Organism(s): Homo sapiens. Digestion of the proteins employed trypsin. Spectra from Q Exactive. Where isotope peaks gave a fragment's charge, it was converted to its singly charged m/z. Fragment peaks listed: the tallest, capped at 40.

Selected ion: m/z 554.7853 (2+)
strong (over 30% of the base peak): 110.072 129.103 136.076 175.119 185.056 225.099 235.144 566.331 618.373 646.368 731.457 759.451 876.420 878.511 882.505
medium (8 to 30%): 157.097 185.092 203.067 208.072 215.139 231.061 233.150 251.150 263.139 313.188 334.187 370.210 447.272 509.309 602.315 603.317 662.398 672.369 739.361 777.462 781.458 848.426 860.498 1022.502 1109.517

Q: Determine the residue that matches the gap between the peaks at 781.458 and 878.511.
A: Difference 97.053, in line with proline (P) (residue mass 97.053).

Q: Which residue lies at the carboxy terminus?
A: T (threonine).

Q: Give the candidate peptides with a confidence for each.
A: DDPSKPVHLT - 99%

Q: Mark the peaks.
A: {"int(PSKPVH)": 646.368, "imm H": 110.072, "y8": 878.511, "b8": 876.420, "y5": 566.331, "a2": 203.067, "y3": 370.210, "int(PVH)": 334.187, "a8": 848.426, "int(PSK)": 313.188, "int(PVHL)": 447.272, "b2": 231.061, "y2": 233.150, "y8-18": 860.498, "y7": 781.458, "b7": 739.361, "int(PSKPV)": 509.309, "y2-18": 215.139}

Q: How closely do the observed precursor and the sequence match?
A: The error is 0.0 ppm, given a calculated m/z of 554.7853.

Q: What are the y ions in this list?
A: y2, y3, y5, y7 and y8.